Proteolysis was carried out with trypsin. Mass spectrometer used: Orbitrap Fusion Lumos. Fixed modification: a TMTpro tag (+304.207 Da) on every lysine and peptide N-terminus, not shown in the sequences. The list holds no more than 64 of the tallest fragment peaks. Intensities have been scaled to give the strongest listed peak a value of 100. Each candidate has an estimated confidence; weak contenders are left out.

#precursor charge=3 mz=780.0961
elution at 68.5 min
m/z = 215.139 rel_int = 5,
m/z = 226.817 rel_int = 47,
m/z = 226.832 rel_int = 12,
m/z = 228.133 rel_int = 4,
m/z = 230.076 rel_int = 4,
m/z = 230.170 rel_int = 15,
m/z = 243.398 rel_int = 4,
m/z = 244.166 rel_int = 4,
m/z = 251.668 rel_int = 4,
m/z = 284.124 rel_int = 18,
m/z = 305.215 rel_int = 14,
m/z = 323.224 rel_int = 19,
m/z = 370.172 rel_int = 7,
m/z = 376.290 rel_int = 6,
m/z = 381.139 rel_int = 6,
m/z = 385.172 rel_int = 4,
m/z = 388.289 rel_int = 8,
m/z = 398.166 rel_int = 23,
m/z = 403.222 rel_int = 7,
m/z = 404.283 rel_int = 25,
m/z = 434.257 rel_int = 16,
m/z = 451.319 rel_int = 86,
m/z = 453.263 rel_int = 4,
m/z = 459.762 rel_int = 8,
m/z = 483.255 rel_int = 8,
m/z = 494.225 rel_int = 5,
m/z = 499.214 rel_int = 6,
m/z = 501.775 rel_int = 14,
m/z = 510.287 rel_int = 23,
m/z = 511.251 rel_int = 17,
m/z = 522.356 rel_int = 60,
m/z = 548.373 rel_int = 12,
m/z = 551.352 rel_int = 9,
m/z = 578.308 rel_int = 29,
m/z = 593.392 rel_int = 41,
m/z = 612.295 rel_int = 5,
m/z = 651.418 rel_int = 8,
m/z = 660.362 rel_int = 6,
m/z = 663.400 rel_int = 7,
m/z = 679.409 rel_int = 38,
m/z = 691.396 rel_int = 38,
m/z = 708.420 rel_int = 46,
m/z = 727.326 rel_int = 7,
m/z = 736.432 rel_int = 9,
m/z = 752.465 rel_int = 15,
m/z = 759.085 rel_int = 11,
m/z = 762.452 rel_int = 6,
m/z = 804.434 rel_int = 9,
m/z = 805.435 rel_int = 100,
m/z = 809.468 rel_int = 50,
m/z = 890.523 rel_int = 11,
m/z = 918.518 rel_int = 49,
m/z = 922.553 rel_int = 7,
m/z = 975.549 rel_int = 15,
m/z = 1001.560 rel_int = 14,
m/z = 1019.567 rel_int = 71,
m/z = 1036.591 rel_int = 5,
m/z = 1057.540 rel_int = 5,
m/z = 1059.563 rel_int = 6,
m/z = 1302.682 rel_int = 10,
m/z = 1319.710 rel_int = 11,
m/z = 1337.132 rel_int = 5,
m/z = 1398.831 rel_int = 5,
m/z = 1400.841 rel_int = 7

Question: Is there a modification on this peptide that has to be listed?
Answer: The answer is no.

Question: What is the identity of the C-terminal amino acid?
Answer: The residue is lysine (K).

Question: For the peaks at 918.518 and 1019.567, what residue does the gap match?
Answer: The step is 101.049; threonine (T) has residue mass 101.048 and matches it.

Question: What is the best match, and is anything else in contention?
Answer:
1) ESGLNITPADNLTDAAK (prob. 0.99)

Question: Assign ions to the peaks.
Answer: 451.319: y1 | 522.356: y2 | 593.392: y3 | 708.420: y4 | 809.468: y5 | 922.553: y6 | 1036.591: y7 | 1319.710: y10 | 660.362: y10++ | 434.257: b1 | 578.308: b3 | 691.396: b4 | 805.435: b5 | 918.518: b6 | 1019.567: b7 | 1302.682: b10 | 453.263: y6-NH3++ | 510.287: y7-NH3++ | 1001.560: b7-H2O | 663.400: a4 | 890.523: a6 | 215.139: int. IT | 228.133: int. LN | 230.076: int. DN | 284.124: int. PAD | 385.172: int. TPAD | 398.166: int. PADN | 511.251: int. PADNL | 612.295: int. PADNLT | 305.215: cleaved tag

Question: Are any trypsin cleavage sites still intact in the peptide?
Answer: None present.

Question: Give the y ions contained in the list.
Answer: y1, y2, y3, y4, y5, y6, y7 and y10.

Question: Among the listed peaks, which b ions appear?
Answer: b1, b3, b4, b5, b6, b7 and b10.